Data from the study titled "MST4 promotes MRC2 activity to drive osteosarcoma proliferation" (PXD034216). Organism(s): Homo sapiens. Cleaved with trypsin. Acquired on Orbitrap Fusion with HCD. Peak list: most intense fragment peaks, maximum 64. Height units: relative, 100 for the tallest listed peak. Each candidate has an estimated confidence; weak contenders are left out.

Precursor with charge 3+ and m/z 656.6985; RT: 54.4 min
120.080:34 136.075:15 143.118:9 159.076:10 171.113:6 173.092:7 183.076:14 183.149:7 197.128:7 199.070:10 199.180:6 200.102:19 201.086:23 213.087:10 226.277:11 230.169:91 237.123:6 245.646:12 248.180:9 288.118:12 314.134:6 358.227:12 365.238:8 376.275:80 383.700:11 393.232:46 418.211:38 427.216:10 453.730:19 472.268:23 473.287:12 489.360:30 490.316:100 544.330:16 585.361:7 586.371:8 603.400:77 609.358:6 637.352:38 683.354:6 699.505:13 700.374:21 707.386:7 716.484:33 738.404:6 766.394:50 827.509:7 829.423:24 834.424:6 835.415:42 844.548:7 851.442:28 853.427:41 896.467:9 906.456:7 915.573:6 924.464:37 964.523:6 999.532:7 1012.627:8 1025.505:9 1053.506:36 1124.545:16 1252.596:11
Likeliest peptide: (+229.16)-YPFESAEAQLLNK(+229.16)
ID confidence: firm
Modified residues: a TMT 6/10/11-plex tag on the N-terminus and a TMT 6/10/11-plex tag on K13
Explained intensity: 70%
Bonds covered: 11 of 12
Protein match: Ribonucleoside-diphosphate reductase large subunit (RRM1, P23921)
Species: Homo sapiens
Peak assignments: 120.080 F immonium; 136.075 Y immonium; 159.076 int(SA); 173.092 int(AE-CO); 183.076 int(AE-H2O); 200.102 int(AQ); 201.086 int(AE); 230.169 cleaved tag; 288.118 int(ESA); 365.238 a1; 376.275 y1; 393.232 b1; 473.287 y2-NH3; 490.316 y2; 586.371 y3-NH3; 603.400 y3; 609.358 a3; 637.352 b3; 716.484 y4; 738.404 a4; 766.394 b4; 827.509 y5-NH3; 835.415 b5-H2O; 844.548 y5; 853.427 b5; 896.467 a6; 906.456 b6-H2O; 915.573 y6; 924.464 b6; 1025.505 a7; 1053.506 b7; 1124.545 b8; 1252.596 b9